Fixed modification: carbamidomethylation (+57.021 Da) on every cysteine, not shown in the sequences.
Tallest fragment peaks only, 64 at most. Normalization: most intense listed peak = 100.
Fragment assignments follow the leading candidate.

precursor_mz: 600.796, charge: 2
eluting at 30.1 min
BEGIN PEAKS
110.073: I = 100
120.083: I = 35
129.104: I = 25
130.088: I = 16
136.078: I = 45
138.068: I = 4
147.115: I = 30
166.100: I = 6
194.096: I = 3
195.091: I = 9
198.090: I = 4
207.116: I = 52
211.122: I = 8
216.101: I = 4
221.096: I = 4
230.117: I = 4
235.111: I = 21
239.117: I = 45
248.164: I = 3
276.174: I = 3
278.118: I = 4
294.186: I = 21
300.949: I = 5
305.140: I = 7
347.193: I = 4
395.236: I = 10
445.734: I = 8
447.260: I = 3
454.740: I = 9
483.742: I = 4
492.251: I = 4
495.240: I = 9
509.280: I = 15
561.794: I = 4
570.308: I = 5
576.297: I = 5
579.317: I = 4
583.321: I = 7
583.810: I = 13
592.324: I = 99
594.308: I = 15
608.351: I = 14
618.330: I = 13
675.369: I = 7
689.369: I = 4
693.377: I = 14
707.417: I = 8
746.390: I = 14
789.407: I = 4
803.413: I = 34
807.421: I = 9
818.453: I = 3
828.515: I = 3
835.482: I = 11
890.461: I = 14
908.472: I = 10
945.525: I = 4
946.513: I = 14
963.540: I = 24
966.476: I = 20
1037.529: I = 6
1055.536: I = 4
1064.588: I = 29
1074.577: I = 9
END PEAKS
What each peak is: y1 (147.12), y2 (248.16), y4 (447.26), y6 (618.33), y7 (689.37), y8 (746.39), y9 (803.41), y10 (966.48), y10²⁺ (483.74), b2 (235.11), y1-H2O (129.10), y1-NH3 (130.09), a2 (207.12), internal YGG (278.12), immonium F (120.08), immonium Y (136.08)
Matches:
1. SFYGGAGNAQTK - 99%
PTMs: none
Bond coverage: 8 of 11
Precursor neutral mass: 1199.577 Da
Order not shown by the fragments: S1-F2, G7-N8, A9-Q10
Likely interfering peptide: HTQQVVNTFK, charge 2, m/z 601.33; its peaks: b2 (239.12), y2 (294.19), y3 (395.24), b4 (495.24), y4 (509.28), b5 (594.31), y5 (608.35), b6 (693.38), y6 (707.42), b7 (807.42), y7 (835.48), b8 (908.47), y8 (963.54), b9 (1055.54), y9 (1064.59)

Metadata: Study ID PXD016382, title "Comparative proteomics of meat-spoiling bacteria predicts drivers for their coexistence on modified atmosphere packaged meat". Sample details: material: bacterial cells; medium: meat simulation medium; time: exponential growth phase. Protein digestion was performed with trypsin. Instrument: Q Exactive HF-X; fragmentation: HCD.